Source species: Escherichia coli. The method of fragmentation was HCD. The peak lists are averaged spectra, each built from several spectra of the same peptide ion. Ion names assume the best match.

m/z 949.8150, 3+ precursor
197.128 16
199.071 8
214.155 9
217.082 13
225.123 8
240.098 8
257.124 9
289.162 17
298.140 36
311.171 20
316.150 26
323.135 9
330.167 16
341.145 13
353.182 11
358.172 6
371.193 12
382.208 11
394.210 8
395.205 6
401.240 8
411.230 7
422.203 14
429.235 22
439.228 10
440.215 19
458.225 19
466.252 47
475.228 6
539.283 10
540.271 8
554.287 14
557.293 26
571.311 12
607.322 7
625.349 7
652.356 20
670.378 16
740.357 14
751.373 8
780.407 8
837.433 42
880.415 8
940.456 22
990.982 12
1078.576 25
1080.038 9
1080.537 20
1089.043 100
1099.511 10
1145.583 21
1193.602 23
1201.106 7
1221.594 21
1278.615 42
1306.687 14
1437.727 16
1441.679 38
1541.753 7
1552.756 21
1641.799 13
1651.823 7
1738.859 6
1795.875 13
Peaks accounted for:
466.252 → y4
652.356 → y6
780.407 → y7
837.433 → y8
1078.576 → y10
1193.602 → y11
1306.687 → y12
1437.727 → y13
1552.756 → y14
1651.823 → y15
1738.859 → y16
1795.875 → y17
316.150 → b3
429.235 → b4
557.293 → b5
670.378 → b6
1541.753 → b15
1080.537 → y21-H2O^2+
1201.106 → y23-H2O^2+
298.140 → b3-H2O
539.283 → b5-H2O
540.271 → b5-NH3
401.240 → a4
197.128 → int(PV)
199.071 → int(SE-H2O)
217.082 → int(SE)
330.167 → int(SEL)
353.182 → int(ELQ-H2O)
371.193 → int(ELQ)
440.215 → int(PVN[Deamidated]AG)
458.225 → int(SELQ)
What it could be:
* VSELQIPVN[Deamidated]AGSVDMLDQLGQVSPGHR, very high
PTMs: deamidation on N9; Chemical formula: C121H199N35O42S; Intensity explained: 51%; Bonds covered: 16 of 26; Protein match: Diaminopimelate decarboxylase (lysA, P00861); Organism: Escherichia coli